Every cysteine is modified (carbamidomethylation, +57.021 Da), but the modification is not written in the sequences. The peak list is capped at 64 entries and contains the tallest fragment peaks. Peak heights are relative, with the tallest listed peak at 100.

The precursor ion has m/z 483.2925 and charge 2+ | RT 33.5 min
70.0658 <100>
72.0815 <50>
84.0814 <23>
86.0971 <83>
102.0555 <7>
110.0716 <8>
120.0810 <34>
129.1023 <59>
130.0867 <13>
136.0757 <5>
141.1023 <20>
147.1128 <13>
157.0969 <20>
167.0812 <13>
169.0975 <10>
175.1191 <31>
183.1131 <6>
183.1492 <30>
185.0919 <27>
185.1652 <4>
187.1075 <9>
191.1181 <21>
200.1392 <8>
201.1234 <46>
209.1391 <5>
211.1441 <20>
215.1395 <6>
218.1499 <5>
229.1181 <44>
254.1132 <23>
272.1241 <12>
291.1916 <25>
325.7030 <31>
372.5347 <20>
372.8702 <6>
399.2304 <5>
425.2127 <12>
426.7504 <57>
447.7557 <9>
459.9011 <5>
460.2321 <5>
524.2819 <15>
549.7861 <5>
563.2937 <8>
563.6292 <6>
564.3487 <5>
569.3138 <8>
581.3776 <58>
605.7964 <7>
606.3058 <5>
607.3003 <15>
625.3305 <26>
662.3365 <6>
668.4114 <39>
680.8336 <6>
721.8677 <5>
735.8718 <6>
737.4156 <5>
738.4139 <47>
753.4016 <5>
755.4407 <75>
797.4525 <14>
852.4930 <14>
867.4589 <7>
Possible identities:
  LPSSPPVIR [almost certain, 99%]
Elemental formula: C44H76N12O12; Precursor mass error: -0.1 ppm; Bonds covered: 5 of 8; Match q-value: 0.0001; Order taken from the database: P5-I8
Fragment matches: 175.1191 y(1), 581.3776 y(5), 291.1916 y(5)(2+), 668.4114 y(6), 755.4407 y(7), 852.4930 y(8), 426.7504 y(8)(2+), 211.1441 b(2), 564.3487 y(5)-NH3, 325.7030 y(6)-H2O(2+), 738.4139 y(7)-NH3, 183.1492 a(2), 157.0969 PS-CO internal, 167.0812 PS-H2O internal, 185.0919 PS internal, 254.1132 PSS-H2O internal, 272.1241 PSS internal, 70.0658 Imm-P, 72.0815 Imm-V, 86.0971 Imm-L/I

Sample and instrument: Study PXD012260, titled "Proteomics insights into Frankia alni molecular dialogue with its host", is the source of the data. Sample species: Frankia alni ACN14a. Experimental condition: strain: ACN14a. Digest: trypsin. Which instrument? Q Exactive.